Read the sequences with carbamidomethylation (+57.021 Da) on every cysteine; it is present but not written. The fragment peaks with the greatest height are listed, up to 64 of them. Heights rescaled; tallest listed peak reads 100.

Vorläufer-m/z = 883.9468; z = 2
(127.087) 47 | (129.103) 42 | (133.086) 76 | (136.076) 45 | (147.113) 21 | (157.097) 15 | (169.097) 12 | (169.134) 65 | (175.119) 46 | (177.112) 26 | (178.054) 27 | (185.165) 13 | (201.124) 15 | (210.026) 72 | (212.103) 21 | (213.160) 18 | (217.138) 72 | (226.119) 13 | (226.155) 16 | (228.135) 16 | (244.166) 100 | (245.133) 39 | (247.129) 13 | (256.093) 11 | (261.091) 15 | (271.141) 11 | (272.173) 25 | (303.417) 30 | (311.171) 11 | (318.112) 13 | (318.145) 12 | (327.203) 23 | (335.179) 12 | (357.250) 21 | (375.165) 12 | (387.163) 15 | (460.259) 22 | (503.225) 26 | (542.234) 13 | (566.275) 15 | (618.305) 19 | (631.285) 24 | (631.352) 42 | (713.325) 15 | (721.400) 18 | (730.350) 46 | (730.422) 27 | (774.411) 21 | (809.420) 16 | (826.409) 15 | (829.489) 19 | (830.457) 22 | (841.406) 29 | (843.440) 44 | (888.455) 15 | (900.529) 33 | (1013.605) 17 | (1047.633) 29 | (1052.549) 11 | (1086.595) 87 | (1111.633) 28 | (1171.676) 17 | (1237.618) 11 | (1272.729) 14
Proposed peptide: LMEGSYPNYQQVIPK
How sure: more likely than not
Also possible: none close
Neutral mass: 1765.879 Da
Fragment ions:
* 244.166 = y2
* 1086.595 = y9
* 217.138 = a2
* 730.350 = internal PNYQQV
* 136.076 = Y immonium
* 129.103 = y1-H2O
* 245.133 = b2
* 503.225 = internal PNYQ
* 631.285 = internal PNYQQ
* 147.113 = y1
* 357.250 = y3
* 226.155 = y2-H2O
* 318.112 = internal MEG
* 375.165 = internal YPN

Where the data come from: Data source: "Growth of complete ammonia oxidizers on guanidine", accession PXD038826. Sample from Candidatus Nitrospira inopinata. The protease here was trypsin. The mass spectrometer used was Q Exactive HF, with HCD as the fragmentation method.